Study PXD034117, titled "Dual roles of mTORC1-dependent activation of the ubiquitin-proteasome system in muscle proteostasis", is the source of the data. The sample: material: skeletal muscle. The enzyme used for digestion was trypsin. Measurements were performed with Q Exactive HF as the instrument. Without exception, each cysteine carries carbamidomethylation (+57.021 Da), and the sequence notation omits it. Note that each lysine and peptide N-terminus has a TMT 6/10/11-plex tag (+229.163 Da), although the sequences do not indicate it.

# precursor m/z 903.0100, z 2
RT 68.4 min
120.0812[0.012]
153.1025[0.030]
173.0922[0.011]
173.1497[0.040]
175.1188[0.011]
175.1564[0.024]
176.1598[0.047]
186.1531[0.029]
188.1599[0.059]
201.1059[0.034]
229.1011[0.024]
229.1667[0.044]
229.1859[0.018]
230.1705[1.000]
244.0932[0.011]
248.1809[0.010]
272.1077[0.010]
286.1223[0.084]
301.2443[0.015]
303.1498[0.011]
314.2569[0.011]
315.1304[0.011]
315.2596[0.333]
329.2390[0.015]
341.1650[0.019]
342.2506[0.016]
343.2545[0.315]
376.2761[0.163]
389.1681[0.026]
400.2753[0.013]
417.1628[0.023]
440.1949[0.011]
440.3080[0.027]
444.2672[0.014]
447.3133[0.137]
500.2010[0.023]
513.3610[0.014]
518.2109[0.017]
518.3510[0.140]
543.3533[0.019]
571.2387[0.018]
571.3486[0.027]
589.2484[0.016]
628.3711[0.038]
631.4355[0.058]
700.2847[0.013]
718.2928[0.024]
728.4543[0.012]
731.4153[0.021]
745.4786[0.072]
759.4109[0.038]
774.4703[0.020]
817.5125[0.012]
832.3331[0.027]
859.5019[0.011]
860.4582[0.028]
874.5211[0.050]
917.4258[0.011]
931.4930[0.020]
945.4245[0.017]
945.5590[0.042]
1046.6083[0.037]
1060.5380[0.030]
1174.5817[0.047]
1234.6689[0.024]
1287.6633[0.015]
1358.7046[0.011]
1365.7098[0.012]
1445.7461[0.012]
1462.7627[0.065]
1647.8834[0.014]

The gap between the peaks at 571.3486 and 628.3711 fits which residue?
Gap 57.0225: glycine (G), residue mass 57.0215.

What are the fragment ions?
TA internal at 173.0922; PM-CO internal at 201.1059; PM internal at 229.1011; intact tag at 230.1705; EN internal at 244.0932; PMG internal at 286.1223; AEN internal at 315.1304; a1 at 315.2596; b1 at 343.2545; y1 at 376.2761; PMGM internal at 417.1628; b2 at 440.3080; y2 at 447.3133; PMGMT internal at 518.2109; y3 at 518.3510; a3 at 543.3533; b3 at 571.3486; PMGMTA internal at 589.2484; b4 at 628.3711; y4 at 631.4355; y5-NH3 at 728.4543; a5 at 731.4153; y5 at 745.4786; b5 at 759.4109; b6 at 860.4582; y6 at 874.5211; b7 at 931.4930; y7 at 945.5590; y8 at 1046.6083; b8 at 1060.5380; b9 at 1174.5817; y10 at 1234.6689; b10 at 1287.6633; b11 at 1358.7046; y11 at 1365.7098; y12-NH3 at 1445.7461; y12 at 1462.7627

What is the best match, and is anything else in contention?
LPMGMTAENLAAK
Est. probability: 99%

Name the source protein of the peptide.
3-ketoacyl-CoA thiolase, mitochondrial (Acaa2, Q8BWT1), residues 159 to 171.

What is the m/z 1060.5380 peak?
The peak at m/z 1060.5380 is the ion b8, which here means the first 8 residues (LPMGMTAE), charge 1+.